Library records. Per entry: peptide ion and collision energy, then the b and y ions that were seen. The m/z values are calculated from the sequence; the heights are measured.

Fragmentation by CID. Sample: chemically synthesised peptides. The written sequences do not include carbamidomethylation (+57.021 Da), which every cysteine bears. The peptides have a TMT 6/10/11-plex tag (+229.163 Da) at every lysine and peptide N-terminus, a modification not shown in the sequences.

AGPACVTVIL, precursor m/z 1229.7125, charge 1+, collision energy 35
m=526.319;h=30 "b4"
m=686.349;h=120 "b5"
m=785.418;h=180 "b6"
m=872.491;h=20 "y8"
m=886.465;h=310 "b7"
m=929.512;h=20 "y9"
m=985.534;h=740 "b8"
m=1098.618;h=1000 "b9"

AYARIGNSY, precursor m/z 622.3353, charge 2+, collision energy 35
m=182.081;h=43 "y1"
m=269.113;h=181 "y2"
m=301.207;h=436 "b1"
m=346.208;h=447 "b4^2"
m=355.185;h=32 "y6^2"
m=383.156;h=21 "y3"
m=402.750;h=74 "b5^2"
m=431.261;h=106 "b6^2"
m=440.178;h=340 "y4"
m=464.271;h=415 "b2"
m=472.235;h=11 "y8^2"
m=488.282;h=745 "b7^2"
m=531.798;h=660 "b8^2"
m=535.308;h=447 "b3"
m=553.262;h=128 "y5"
m=691.409;h=128 "b4"
m=709.363;h=138 "y6"
m=780.400;h=436 "y7"
m=804.493;h=43 "b5"
m=861.514;h=74 "b6"
m=943.463;h=1000 "y8"
m=975.557;h=64 "b7"
m=1062.589;h=32 "b8"

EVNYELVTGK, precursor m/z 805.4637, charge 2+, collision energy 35
m=359.213;h=500 "b1"
m=376.276;h=160 "y1"
m=433.297;h=410 "y2"
m=458.281;h=300 "b2"
m=519.805;h=10 "y7^2"
m=534.345;h=950 "y3"
m=572.324;h=460 "b3"
m=633.413;h=620 "y4"
m=735.387;h=400 "b4"
m=746.497;h=740 "y5"
m=864.430;h=1000 "b5"
m=875.540;h=450 "y6"
m=977.514;h=900 "b6"
m=1038.603;h=390 "y7"
m=1076.583;h=790 "b7"
m=1152.646;h=550 "y8"
m=1177.630;h=230 "b8"
m=1234.652;h=80 "b9"
m=1251.715;h=430 "y9"

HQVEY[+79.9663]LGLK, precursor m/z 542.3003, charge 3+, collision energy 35
m=248.147;h=10 "b2^2"
m=297.682;h=10 "b3^2"
m=330.236;h=10 "y4^2"
m=362.203;h=100 "b4^2"
m=367.229;h=20 "b1"
m=376.276;h=420 "y1"
m=483.718;h=1000 "b5^2"
m=489.360;h=200 "y2"
m=495.288;h=30 "b2"
m=516.272;h=50 "y6^2"
m=546.381;h=50 "y3"
m=565.807;h=10 "y7^2"
m=568.771;h=520 "b7^2"
m=594.356;h=70 "b3"
m=625.313;h=130 "b8^2"
m=659.465;h=90 "y4"
m=723.399;h=30 "b4"
m=902.495;h=30 "y5"
m=966.428;h=20 "b5"
m=1136.534;h=10 "b7"

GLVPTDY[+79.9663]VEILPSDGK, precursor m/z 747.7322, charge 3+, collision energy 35
m=287.192;h=10 "b1"
m=366.708;h=190 "y5^2"
m=376.276;h=280 "y1"
m=400.276;h=30 "b2"
m=423.250;h=50 "y6^2"
m=433.297;h=80 "y2"
m=479.792;h=10 "y7^2"
m=499.344;h=180 "b3"
m=544.313;h=60 "y8^2"
m=548.324;h=90 "y3"
m=596.397;h=40 "b4"
m=635.356;h=110 "y4"
m=697.445;h=70 "b5"
m=715.362;h=320 "y10^2"
m=732.409;h=1000 "y5"
m=772.876;h=20 "y11^2"
m=812.472;h=30 "b6"
m=823.400;h=30 "y12^2"
m=845.493;h=100 "y6"
m=871.926;h=20 "y13^2"
m=921.460;h=20 "y14^2"
m=958.577;h=20 "y7"
m=1055.501;h=60 "b7"
m=1087.620;h=10 "y8"
m=1154.570;h=40 "b8"
m=1283.612;h=140 "b9"
m=1396.696;h=40 "b10"
m=1509.780;h=50 "b11"

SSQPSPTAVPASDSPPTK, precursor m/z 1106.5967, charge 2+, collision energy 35
m=376.276;h=60 "y1"
m=404.234;h=40 "b2"
m=477.323;h=20 "y2"
m=532.293;h=250 "b3"
m=574.376;h=110 "y3"
m=629.346;h=20 "b4"
m=671.429;h=450 "y4"
m=716.378;h=170 "b5"
m=758.461;h=930 "y5"
m=840.954;h=30 "y15^2"
m=873.488;h=50 "y6"
m=914.478;h=100 "b7"
m=960.520;h=90 "y7"
m=985.515;h=360 "b8"
m=1031.557;h=20 "y8"
m=1084.584;h=930 "b9"
m=1128.610;h=1000 "y9"
m=1227.678;h=130 "y10"
m=1252.673;h=50 "b11"
m=1298.715;h=70 "y11"
m=1339.706;h=30 "b12"
m=1454.732;h=530 "b13"
m=1496.816;h=140 "y13"
m=1541.765;h=150 "b14"
m=1583.848;h=10 "y14"
m=1680.901;h=160 "y15"
m=1836.918;h=10 "b17"